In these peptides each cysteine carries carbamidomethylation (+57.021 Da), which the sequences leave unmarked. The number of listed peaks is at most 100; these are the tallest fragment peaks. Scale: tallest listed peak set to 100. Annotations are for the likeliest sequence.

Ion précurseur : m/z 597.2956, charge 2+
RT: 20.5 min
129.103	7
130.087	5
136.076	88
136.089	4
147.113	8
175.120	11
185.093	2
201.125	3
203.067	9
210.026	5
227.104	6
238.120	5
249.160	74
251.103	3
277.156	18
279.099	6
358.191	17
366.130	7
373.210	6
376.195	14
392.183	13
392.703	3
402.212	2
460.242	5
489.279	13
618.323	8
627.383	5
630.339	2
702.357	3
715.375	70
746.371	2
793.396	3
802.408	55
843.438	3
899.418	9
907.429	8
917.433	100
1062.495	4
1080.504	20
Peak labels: 917.43 -> y8 | 136.08 -> imm Y | 249.16 -> a2 | 715.38 -> y6 | 802.41 -> y7 | 1080.50 -> y9 | 277.16 -> b2 | 358.19 -> y6++ | 376.20 -> y3 | 489.28 -> y4 | 392.18 -> b3 | 175.12 -> y1 | 899.42 -> y8-H2O | 203.07 -> internal DS | 618.32 -> y5 | 366.13 -> internal YDS | 279.10 -> internal YD | 227.10 -> internal PE | 1062.50 -> y9-H2O | 201.13 -> internal IS | 251.10 -> internal YD-CO | 392.70 -> y7-H2O++ | 185.09 -> internal SP
Call: LYDSPEISNR [near certain]
PTMs: none; Chemical formula: C51H80N14O19; Mass error: +3.5 ppm; Neutral mass: 1192.577 Da

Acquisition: The peptides come from proteins digested with trypsin. The technique used to fragment the peptides was HCD.